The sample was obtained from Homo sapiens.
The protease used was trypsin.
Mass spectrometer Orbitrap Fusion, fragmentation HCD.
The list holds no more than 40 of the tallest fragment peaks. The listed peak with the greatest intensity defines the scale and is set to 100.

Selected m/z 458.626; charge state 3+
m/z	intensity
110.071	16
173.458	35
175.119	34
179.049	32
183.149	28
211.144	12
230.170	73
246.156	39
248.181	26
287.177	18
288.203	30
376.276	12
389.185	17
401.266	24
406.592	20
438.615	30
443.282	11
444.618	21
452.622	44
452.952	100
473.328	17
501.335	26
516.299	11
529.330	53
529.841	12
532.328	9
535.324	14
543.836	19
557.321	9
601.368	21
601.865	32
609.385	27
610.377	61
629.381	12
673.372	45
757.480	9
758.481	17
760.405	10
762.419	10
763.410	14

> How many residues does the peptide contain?
It has 7 residues.

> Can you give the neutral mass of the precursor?
That works out to 1372.856 Da: (m/z − 1.00728) × 3.

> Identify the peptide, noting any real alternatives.
(tmt)-K(tmt)VDRELR (confidence 95%)

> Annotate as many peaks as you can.
175.119 (y1 +R), 288.203 (y2 +L), 287.177 (y4 2+ +RE), 401.266 (b3 2+ +(tmt)-K(tmt)VD), 543.836 (b5 2+ +RE), 535.324 (b5-NH3 2+), 452.622 (prec-H2O 3+), 452.952 (prec-NH3 3+), 230.170 (whole tag)

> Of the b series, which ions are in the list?
b3 and b5.

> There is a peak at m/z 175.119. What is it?
Peak m/z 175.119 -> y1: the last residue (R), charge 1+.